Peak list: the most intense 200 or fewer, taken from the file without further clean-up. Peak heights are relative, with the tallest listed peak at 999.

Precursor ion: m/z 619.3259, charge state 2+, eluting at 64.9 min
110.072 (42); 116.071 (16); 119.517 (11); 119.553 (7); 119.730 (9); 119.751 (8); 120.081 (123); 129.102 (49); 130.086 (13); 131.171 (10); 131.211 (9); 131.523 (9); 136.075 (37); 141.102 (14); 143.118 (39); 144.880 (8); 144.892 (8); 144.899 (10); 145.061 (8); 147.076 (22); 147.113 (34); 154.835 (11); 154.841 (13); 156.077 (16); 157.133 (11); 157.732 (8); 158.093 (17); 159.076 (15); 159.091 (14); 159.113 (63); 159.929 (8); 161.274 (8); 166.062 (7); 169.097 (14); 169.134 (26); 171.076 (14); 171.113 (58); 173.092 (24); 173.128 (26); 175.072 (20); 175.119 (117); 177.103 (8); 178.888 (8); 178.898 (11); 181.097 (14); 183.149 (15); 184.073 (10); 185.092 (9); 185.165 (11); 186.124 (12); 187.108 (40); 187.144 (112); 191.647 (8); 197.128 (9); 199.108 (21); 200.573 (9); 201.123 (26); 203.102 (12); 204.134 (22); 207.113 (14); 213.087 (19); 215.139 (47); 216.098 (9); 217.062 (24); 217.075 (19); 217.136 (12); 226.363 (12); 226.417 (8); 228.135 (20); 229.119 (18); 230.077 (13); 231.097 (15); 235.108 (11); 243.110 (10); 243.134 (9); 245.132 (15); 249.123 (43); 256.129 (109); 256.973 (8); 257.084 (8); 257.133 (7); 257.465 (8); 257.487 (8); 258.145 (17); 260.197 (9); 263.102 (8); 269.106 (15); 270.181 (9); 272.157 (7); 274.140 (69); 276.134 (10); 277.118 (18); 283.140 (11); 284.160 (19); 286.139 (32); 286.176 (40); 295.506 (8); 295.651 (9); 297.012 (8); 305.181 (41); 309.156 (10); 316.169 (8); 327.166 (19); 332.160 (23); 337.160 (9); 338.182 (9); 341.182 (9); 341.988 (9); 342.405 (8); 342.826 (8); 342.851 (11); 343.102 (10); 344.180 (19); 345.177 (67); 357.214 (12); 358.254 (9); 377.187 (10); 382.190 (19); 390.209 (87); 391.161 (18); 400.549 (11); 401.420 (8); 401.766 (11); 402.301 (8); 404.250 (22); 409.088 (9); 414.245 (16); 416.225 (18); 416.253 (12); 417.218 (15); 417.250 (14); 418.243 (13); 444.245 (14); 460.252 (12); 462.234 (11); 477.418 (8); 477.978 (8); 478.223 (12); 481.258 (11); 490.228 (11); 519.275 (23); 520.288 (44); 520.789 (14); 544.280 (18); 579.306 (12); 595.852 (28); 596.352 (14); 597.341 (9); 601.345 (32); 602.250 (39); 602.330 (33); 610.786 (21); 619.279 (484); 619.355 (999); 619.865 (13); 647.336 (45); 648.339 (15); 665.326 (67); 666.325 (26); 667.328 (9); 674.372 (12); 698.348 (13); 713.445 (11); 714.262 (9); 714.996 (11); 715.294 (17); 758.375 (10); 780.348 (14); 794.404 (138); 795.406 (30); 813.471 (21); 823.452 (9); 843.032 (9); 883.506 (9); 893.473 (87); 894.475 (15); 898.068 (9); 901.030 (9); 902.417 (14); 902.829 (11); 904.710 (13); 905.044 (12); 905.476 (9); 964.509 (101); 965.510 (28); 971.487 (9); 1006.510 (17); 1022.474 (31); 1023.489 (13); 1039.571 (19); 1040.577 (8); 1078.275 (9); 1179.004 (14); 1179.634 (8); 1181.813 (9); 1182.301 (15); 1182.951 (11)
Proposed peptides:
1) SSVAVFQDVTGK - 0.99
Mods: none
Elemental formula: C54H88N14O19
Error: +1.8 ppm
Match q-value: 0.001
Termini: one end was not made by the enzyme
Residues the ladder does not order: none
Assigned peaks: 120.081 (imm F); 129.102 (y(1)-18); 130.086 (y(1)-17); 147.076 (a(2)); 147.113 (y(1)); 175.072 (b(2)); 186.124 (y(2)-18); 187.108 (y(2)-17); 204.134 (y(2)); 256.129 (b(3)-18); 257.133 (b(3)-18 isotope); 258.145 (internal-SVA); 270.181 (internal-VAV); 274.140 (b(3)); 305.181 (y(3)); 327.166 (b(4)-18); 345.177 (b(4)); 357.214 (internal-SVAV); 391.161 (internal-FQD); 404.250 (y(4)); 416.253 (a(5)); 417.250 (internal-VAVF); 444.245 (b(5)); 490.228 (internal-VFQD); 519.275 (y(5)); 647.336 (y(6)); 648.339 (y(6) isotope); 794.404 (y(7)); 795.406 (y(7) isotope); 893.473 (y(8)); 894.475 (y(8) isotope); 964.509 (y(9)); 965.510 (y(9) isotope)

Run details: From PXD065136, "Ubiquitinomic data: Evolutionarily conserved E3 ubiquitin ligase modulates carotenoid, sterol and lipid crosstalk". Sample: Phaffia rhodozyma. Protein cleavage by trypsin. Acquisition details: instrument Q Exactive HF-X, fragmentation HCD.